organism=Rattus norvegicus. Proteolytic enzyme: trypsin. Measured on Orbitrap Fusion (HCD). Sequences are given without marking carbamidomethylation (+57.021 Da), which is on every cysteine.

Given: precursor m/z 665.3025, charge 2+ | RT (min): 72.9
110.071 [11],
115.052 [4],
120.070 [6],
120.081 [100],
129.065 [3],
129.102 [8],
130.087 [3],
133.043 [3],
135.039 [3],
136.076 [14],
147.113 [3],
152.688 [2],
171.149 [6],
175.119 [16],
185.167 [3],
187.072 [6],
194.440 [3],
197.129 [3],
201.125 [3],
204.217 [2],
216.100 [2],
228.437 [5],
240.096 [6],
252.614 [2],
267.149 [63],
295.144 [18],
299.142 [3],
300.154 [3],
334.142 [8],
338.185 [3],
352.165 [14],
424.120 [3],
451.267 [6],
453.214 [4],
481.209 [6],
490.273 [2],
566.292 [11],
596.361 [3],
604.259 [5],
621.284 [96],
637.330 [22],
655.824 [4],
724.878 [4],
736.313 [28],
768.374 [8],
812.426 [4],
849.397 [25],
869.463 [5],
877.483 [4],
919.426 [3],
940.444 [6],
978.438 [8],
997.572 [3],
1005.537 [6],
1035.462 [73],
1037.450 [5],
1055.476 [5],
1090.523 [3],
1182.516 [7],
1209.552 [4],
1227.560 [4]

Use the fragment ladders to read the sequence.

Precursor m/z 665.3025, charge 2+, neutral mass 1328.590 Da.

y ions: C-terminus first, starting mass water plus a proton (19.018):
y1 175.119: +156.101 = R
y 621.284: +446.165 = unidentified residues
y 736.313: +115.029 = D
y 849.397: +113.084 = L/I
y 978.438: +129.041 = E
y 1035.462: +57.024 = G
Beyond the last y ion, up to the whole peptide (MH+): 294.14 = tentatively F + F

The b series is read from the N-terminus and starts from a proton (1.007):
b2 295.144: +294.137 = tentatively F + F
b3 352.165: +57.021 = G
b4 481.209: +129.044 = E

So far the sequence reads <294.137>GELD<446.165>R, with masses in place of the unread parts. Mass does not tell L from I, so L stands for either.

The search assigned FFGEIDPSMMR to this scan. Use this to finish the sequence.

294.137: FF, 294.137 by calculation
446.165: PSMM, 446.166 by calculation
Peptide mass: 1328.589 Da (calculated).

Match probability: 99%
Interpreted peaks: 120.081 (Imm-F), 621.284 (y5), 1035.462 (y9), 267.149 (a2), 736.313 (y6), 849.397 (y7), 295.144 (b2), 175.119 (y1), 352.165 (b3), 978.438 (y8), 334.142 (int FGE), 481.209 (b4), 187.072 (int GE), 604.259 (y5-NH3), 453.214 (a4), 300.154 (int GEI)